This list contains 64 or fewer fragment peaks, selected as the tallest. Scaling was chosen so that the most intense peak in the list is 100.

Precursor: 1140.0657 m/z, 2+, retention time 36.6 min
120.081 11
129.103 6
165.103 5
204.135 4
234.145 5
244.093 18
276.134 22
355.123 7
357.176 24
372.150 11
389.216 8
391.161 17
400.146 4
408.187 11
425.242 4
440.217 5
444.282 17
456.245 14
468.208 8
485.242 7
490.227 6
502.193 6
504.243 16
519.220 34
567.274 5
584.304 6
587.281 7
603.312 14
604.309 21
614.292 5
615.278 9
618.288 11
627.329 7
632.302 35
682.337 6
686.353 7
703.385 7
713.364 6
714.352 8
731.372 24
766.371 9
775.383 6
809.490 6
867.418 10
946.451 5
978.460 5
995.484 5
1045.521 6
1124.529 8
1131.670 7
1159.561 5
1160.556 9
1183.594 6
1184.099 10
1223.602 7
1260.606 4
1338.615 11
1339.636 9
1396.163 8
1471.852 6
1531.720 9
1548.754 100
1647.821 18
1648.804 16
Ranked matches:
- FQDQIVPIDVEQTYVDANGK (confidence 99%)
Modified residues: none | Formula: C101H155N25O35 | Share of listed intensity explained: 69% | Cleavages seen: 15 of 19 | Order taken from the database: F1-Q2, P7-I8, A17-N18, G19-K20
Peaks accounted for:
* 1548.754 = y14
* 632.302 = b5
* 519.220 = b4
* 731.372 = b6
* 357.176 = DQI internal
* 276.134 = b2
* 604.309 = a5
* 244.093 = QD internal
* 1647.821 = y15
* 391.161 = b3
* 504.243 = y5
* 603.312 = y6
* 456.245 = DQIV internal
* 120.081 = F immonium
* 1338.615 = y12
* 372.150 = QDQ internal
* 867.418 = y8
* 766.371 = y7
* 1531.720 = y14-NH3
* 615.278 = b5-NH3
* 714.352 = b6-NH3
* 389.216 = y4
* 1124.529 = y10
* 1223.602 = y11
* 129.103 = y1-H2O
* 713.364 = b6-H2O
* 682.337 = PIDVEQ internal
* 502.193 = b4-NH3
* 995.484 = y9
* 978.460 = y9-NH3
* 614.292 = b5-H2O
* 425.242 = VPID internal
* 204.135 = y2

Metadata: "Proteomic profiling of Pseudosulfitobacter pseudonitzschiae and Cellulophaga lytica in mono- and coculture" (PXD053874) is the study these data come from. The study covers Cellulophaga lytica and Pseudosulfitobacter pseudonitzschiae. The sample: material: cells from agar colonies; medium: RMAR agar (1.2% agar). Digestion: trypsin. Instrument = Orbitrap Exploris 480; fragmentation = HCD.